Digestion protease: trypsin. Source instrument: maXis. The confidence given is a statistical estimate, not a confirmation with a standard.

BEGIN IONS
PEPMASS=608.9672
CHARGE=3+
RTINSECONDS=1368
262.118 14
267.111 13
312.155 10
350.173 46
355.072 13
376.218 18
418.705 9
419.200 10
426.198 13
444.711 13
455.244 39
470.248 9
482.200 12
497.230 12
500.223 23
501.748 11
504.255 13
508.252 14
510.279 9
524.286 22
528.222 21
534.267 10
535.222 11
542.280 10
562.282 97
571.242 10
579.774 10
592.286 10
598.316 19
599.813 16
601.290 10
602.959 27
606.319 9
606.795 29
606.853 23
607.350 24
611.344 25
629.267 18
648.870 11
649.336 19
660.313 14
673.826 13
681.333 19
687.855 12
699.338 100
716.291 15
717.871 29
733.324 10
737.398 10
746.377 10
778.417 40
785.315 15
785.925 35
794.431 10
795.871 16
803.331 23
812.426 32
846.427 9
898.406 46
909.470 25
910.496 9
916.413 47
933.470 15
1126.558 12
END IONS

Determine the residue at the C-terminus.
Residue: lysine (K).

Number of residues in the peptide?
Its length is 17 residues.

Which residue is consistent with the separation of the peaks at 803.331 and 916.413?
The observed gap, 113.082, agrees with the residue mass of leucine or isoleucine (L/I), 113.084.

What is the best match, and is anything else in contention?
FNEHTSSLPIHGEASAK
Assignment confidence: 0.99

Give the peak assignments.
{"b2": 262.12, "y7²⁺": 350.17, "y4": 376.22, "y9²⁺": 455.24, "internal NEHT": 482.20, "a4": 500.22, "b4": 528.22, "internal PIHGE": 534.27, "y6": 562.28, "precursor-H2O³⁺": 602.96, "b5": 629.27, "y13²⁺": 649.34, "y7-H2O": 681.33, "y7": 699.34, "b6": 716.29, "y14²⁺": 717.87, "b7-H2O": 785.32, "b15-NH3²⁺": 795.87, "b7": 803.33, "y8": 812.43, "b8-H2O": 898.41, "y9": 909.47, "b8": 916.41, "b10": 1126.56}

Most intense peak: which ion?
The ion at m/z 699.338 is y7, corresponding to the last 7 residues (HGEASAK), charge 1+.

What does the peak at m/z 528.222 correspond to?
The annotation at m/z 528.222 is b4, which stands for the first 4 residues (FNEH), charge 1+.